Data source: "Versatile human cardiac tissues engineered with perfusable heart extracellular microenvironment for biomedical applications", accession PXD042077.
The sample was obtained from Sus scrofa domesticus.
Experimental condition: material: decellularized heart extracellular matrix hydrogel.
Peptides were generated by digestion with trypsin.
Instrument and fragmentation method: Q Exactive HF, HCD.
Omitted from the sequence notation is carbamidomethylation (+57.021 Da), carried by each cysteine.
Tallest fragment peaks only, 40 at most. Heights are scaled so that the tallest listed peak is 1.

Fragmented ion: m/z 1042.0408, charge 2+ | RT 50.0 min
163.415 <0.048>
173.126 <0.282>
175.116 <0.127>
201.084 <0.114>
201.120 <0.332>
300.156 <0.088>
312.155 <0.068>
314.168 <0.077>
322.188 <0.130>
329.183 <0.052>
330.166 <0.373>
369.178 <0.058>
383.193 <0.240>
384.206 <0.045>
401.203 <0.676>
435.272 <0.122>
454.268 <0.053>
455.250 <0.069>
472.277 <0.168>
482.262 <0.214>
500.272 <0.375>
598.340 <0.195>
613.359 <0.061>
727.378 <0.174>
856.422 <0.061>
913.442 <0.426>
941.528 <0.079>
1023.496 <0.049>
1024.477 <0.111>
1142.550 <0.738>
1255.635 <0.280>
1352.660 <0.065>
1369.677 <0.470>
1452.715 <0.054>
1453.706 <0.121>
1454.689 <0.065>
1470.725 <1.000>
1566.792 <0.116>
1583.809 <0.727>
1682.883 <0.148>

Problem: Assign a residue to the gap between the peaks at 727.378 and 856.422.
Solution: The two peaks differ by 129.044; this matches glutamate (E), residue mass 129.043.

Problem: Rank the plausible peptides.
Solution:
- SLEAVITNLTQGEEYLFR | secure, 99%

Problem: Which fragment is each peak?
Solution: y2 322.188, y3 435.272, y4 598.340, y5 727.378, y6 856.422, y7 913.442, y9 1142.550, y10 1255.635, y11 1369.677, y12 1470.725, y13 1583.809, y14 1682.883, b3 330.166, b4 401.203, b5 500.272, b6 613.359, b9 941.528, y8-H2O 1023.496, y8-NH3 1024.477, y11-NH3 1352.660, y12-H2O 1452.715, y12-NH3 1453.706, y13-NH3 1566.792, b3-H2O 312.155, b4-H2O 383.193, b5-H2O 482.262, a5 472.277, int EAV 300.156, int ITN 329.183

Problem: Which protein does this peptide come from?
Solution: Titin (A0A480SN35), residues 17960 to 17977 (shared; other genes: 20).

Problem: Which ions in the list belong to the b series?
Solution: b3, b4, b5, b6 and b9.

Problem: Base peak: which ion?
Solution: Ion: y12. m/z: 1470.725. Corresponds to the last 12 residues (TNLTQGEEYLFR), charge 1+.